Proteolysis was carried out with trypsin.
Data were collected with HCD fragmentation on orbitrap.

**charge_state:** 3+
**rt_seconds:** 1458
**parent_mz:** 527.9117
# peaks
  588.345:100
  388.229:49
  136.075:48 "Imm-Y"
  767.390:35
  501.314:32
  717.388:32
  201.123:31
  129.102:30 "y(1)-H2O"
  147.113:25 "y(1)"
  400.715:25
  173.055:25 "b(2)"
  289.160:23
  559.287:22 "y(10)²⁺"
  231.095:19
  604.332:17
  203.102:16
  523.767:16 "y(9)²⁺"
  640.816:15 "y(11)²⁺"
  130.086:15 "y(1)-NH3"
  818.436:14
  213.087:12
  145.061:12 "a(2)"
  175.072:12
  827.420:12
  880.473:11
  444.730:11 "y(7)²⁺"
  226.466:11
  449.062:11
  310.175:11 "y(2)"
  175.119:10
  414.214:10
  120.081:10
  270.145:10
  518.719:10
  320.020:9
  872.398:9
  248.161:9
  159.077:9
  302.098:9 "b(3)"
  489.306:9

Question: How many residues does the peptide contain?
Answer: Residue count: 14.

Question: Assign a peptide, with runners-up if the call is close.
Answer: {"DGEYASAHNLDVYK": "near certain, 99%"}

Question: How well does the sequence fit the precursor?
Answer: The calculated m/z is 527.9108, so the error is +1.6 ppm.

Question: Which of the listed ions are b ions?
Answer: b2 and b3.

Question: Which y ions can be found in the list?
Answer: y1, y2, y7, y9, y10 and y11.

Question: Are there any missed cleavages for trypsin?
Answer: Count: 0.